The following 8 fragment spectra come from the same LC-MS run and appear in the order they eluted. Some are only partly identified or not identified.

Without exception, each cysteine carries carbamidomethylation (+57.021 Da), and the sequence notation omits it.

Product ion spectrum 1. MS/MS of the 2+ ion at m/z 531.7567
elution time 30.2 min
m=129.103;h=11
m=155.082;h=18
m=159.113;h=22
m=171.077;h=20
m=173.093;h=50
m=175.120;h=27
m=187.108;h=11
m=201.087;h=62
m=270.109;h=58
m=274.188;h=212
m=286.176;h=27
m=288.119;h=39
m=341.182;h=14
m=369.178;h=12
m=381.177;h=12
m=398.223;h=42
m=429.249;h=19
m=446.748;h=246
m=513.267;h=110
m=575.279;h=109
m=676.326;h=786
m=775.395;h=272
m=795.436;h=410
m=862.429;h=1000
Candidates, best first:
1) AESVTEGDVR | confident
Peak assignments: {"internal-SV-28": 159.11, "a2": 173.09, "y1": 175.12, "internal-SV": 187.11, "b2": 201.09, "b3-18": 270.11, "y2": 274.19, "b3": 288.12, "b4-18": 369.18, "y5": 575.28, "y6": 676.33, "y7": 775.40, "y8": 862.43}

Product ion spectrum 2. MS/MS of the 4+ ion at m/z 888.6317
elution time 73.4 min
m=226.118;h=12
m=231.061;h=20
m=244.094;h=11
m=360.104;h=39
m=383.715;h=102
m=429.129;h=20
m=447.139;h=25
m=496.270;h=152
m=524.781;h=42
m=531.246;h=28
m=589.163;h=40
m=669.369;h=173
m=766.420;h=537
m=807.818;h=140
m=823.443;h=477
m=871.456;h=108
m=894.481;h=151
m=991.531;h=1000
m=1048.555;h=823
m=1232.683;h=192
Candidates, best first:
1) DDESCPDLPHSCSCSETNEVALGPAGPP[+15.9949]GGPGLR | unlikely
2) DDESCPDLPHSCSCSETNEVALGPAGPPGGP[+15.9949]GLR | unlikely
Peak assignments (first sequence): {"internal-GPA": 226.12, "b2": 231.06, "internal-NE": 244.09, "b3": 360.10, "y8^2": 383.72, "b4-18": 429.13, "b4": 447.14, "y11^2": 496.27, "y12^2": 524.78, "b5-18": 589.16, "y7": 669.37, "y8": 766.42, "y9": 823.44, "y10": 894.48, "y11": 991.53, "y12": 1048.56, "y14": 1232.68}

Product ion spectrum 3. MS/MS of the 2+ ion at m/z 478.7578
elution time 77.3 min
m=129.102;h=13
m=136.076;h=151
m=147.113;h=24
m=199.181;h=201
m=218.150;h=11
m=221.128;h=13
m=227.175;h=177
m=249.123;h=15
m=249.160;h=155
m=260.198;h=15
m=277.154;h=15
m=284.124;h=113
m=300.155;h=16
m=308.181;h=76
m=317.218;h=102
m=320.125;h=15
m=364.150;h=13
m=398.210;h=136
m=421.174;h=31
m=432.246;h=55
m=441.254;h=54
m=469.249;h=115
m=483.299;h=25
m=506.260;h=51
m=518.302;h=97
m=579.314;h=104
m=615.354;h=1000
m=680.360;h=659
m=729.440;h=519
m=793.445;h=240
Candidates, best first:
1) YLTFDGLK | confident
Peak assignments: {"y1-18": 129.10, "immonium Y": 136.08, "y1": 147.11, "a2": 249.16, "y2": 260.20, "b2": 277.15, "y3": 317.22, "internal-FDG": 320.13, "internal-TFD": 364.15, "internal-TFDG": 421.17, "y4": 432.25, "y5": 579.31, "y6": 680.36, "y7": 793.45}

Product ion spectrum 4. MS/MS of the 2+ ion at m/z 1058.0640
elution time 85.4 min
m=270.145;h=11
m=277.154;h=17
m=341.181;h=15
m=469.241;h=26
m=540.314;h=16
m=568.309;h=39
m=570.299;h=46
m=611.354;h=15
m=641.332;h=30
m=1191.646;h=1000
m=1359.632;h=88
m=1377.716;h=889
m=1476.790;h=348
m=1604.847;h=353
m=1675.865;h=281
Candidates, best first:
1) GLP[+15.9949]GVAGAVGEP[+15.9949]GPLGIAGPP[+15.9949]GAR | unlikely
Peak assignments: {"internal-P[+15.9949]GV": 270.15, "b4": 341.18, "internal-P[+15.9949]GVAGA": 469.24, "a7": 540.31, "b7": 568.31, "y6": 570.30, "y7": 641.33, "y13": 1191.65, "y15": 1377.72, "y16": 1476.79, "y18": 1604.85, "y19": 1675.87}

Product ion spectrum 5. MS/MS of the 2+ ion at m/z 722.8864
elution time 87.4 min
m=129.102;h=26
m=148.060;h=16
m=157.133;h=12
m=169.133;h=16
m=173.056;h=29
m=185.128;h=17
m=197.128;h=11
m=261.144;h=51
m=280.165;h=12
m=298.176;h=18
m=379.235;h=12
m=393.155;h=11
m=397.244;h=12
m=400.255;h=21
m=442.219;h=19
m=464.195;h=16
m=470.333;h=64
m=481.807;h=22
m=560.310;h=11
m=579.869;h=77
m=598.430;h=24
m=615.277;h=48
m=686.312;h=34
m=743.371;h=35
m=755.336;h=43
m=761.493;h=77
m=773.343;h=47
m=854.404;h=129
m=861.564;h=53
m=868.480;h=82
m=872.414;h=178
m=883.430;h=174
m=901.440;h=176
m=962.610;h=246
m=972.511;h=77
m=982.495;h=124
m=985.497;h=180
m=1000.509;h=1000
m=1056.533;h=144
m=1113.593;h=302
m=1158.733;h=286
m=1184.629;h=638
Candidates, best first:
1) KPPTFGDASVIALE | probable
Peak assignments: {"y1": 148.06, "internal-IA-28": 157.13, "internal-GD": 173.06, "internal-IA": 185.13, "y2": 261.14, "b9-18^2": 442.22, "internal-PPTFGD": 615.28, "b7": 743.37, "b9-18": 883.43, "b9": 901.44, "a10": 972.51, "b10-18": 982.50, "b10": 1000.51, "b11": 1113.59, "b12": 1184.63}

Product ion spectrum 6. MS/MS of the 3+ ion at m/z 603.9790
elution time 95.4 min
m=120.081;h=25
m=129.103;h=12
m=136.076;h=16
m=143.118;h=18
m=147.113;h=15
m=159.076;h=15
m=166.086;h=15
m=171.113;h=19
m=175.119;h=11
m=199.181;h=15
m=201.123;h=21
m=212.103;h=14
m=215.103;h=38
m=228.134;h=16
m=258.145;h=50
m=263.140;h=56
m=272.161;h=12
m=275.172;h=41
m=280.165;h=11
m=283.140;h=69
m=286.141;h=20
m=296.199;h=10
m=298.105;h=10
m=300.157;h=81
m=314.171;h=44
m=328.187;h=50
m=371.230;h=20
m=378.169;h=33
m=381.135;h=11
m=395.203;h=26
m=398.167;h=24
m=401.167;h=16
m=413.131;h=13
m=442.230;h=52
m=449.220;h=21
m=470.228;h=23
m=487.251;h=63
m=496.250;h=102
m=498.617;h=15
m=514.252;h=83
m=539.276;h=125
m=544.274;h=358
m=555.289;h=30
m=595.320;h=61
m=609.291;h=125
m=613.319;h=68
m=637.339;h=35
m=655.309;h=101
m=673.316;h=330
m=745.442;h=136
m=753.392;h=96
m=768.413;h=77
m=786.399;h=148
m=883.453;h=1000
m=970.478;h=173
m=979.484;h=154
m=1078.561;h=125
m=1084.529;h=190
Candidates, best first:
1) ADIVDVLNSPLEGPDQK | confident
Peak assignments: {"y1-18": 129.10, "y1": 147.11, "a2": 159.08, "internal-VD": 215.10, "internal-LN": 228.13, "y2-17": 258.15, "a3": 272.16, "y2": 275.17, "b3": 300.16, "internal-VDV": 314.17, "internal-DIV": 328.19, "internal-GPDQ": 398.17, "y8^2": 442.23, "y4-17": 470.23, "y4": 487.25, "b5": 514.25, "y5": 544.27, "internal-PLEGPD": 609.29, "b6": 613.32, "y6-18": 655.31, "y6": 673.32, "y7": 786.40, "y8": 883.45, "y9": 970.48, "y10": 1084.53}

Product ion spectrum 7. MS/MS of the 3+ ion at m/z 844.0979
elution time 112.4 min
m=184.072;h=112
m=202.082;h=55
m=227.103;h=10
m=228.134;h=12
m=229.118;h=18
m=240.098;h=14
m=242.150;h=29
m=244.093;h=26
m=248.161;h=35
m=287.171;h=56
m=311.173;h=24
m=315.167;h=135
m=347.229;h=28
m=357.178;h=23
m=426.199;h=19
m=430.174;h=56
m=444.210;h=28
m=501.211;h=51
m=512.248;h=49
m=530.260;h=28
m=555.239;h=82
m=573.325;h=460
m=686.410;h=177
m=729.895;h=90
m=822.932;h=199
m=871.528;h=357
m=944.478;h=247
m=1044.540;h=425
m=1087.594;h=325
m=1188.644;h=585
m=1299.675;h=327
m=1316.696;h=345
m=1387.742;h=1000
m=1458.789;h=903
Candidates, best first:
1) [+43.0058]-SALQSINEWAAQTTDGKLPEVTK | likely
Peak assignments: {"b2-18": 184.07, "b2": 202.08, "internal-PE": 227.10, "internal-IN": 228.13, "internal-EV": 229.12, "internal-LQ": 242.15, "internal-NE": 244.09, "y2": 248.16, "b3": 315.17, "y3": 347.23, "internal-INE": 357.18, "b4-17": 426.20, "internal-NEW": 430.17, "internal-SINE": 444.21, "internal-NEWA": 501.21, "b5-18": 512.25, "b5": 530.26, "y5": 573.33, "y6": 686.41, "y14^2": 729.90, "y15^2": 822.93, "y8": 871.53, "y17^2": 944.48, "y19^2": 1044.54, "y10": 1087.59, "y11": 1188.64, "y12-17": 1299.68, "y12": 1316.70, "y13": 1387.74, "y14": 1458.79}

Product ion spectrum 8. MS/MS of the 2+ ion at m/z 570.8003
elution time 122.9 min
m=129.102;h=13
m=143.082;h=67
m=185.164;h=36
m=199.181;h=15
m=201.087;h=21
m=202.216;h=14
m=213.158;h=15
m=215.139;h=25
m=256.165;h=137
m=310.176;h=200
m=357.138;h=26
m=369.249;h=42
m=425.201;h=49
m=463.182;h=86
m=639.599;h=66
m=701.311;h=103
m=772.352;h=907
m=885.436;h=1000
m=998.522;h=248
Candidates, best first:
1) [+43.0058]-VILAEFDYK | likely
Peak assignments: {"y1-18": 129.10, "b1": 143.08, "internal-AE": 201.09, "b2": 256.17, "y2": 310.18, "b3": 369.25, "y3": 425.20, "internal-AEFD": 463.18, "y5": 701.31, "y6": 772.35, "y7": 885.44, "y8": 998.52}

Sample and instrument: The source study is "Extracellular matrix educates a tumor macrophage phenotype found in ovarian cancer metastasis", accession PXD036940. Source species: Homo sapiens. Recorded for this sample: clinical group: ovarian cancer metastasis; extract: ECM enrichment, urea solubilization, trypsin digest. Enzyme: trypsin. Acquired on Q Exactive.